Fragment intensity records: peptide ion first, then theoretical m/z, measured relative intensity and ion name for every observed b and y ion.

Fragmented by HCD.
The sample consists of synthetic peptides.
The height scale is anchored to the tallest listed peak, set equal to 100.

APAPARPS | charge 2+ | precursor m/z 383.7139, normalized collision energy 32
169.097 46 b2
203.103 3 y2
240.134 5 b3
264.150 29 y5++
348.195 4 y7++
359.204 1 y3
430.241 10 y4
527.294 100 y5
598.331 46 y6
695.383 10 y7

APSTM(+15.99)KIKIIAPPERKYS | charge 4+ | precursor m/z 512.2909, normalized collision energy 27
106.050 10 y1
169.097 15 b2
437.247 5 b8++
438.732 35 y7++
474.251 20 y8++
493.789 10 b9++
530.793 10 y9++
550.331 15 b10++
585.849 15 b11++
587.335 15 y10++
597.678 10 y15+++
626.689 100 y16+++
647.705 5 b17+++
659.040 45 y17+++
779.405 15 y6
876.457 20 y7
947.495 5 y8

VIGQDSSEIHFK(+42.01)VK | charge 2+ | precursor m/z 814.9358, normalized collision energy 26
147.113 6 y1
213.160 16 b2
246.181 4 y2
416.287 5 y3
513.267 4 b5
563.355 16 y4
680.349 6 y11++
700.414 17 y5
708.859 100 y12++
741.883 4 b13++
765.402 21 y13++
813.498 12 y6
942.541 5 y7
1029.573 12 y8
1066.516 3 b10
1116.605 20 y9
1231.632 24 y10
1383.690 5 b12
1416.712 33 y12

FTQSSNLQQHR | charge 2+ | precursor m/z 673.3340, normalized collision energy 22
175.119 23 y1
249.123 15 b2
312.178 29 y2
377.182 13 b3
440.236 22 y3
464.214 14 b4
485.247 10 y8++
549.276 100 y9++
568.295 29 y4
599.800 46 y10++
681.379 19 y5
778.373 14 b7
795.422 21 y6
882.454 39 y7
906.432 9 b8
969.486 64 y8
1034.490 10 b9
1097.545 23 y9
1171.549 21 b10